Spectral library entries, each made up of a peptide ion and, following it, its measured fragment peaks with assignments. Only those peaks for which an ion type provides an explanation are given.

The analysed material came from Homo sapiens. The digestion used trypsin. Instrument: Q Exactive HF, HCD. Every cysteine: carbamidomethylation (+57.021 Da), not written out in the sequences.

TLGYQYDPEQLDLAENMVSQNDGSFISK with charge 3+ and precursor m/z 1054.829
<peaks>
[101.072,106] immonium Q
[129.102,130] y1-18
[136.076,114] immonium Y
[147.113,165] y1
[187.145,143] a2
[201.088,99] AE internal
[215.139,137] b2
[234.145,583] y2
[272.161,174] b3
[315.129,124] AEN internal
[347.229,165] y3
[349.151,96] GYQ internal
[355.163,120] PEQ internal
[494.297,199] y4
[563.281,116] b5
[583.275,233] PEQLD internal
[638.352,250] y6
[726.344,182] b6
[753.378,149] y7
[841.373,467] b7
[867.416,287] y8
[995.488,113] y9
[1067.466,117] b9
[1082.514,999] y10
[1181.583,405] y11
[1195.527,158] b10
[1312.622,154] y12
[1423.640,307] b12
[1426.666,159] y13
[1536.711,110] b13
</peaks>
Conf.: secure

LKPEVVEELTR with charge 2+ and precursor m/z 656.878
<peaks>
[102.056,113] immonium E
[175.120,132] y1
[242.187,141] b2
[326.172,120] PEV internal
[536.289,530] y9^2
[600.336,104] y10^2
[647.337,118] y5
[746.404,213] y6
[845.475,259] y7
[974.525,113] y8
[1071.569,999] y9
</peaks>
Conf.: secure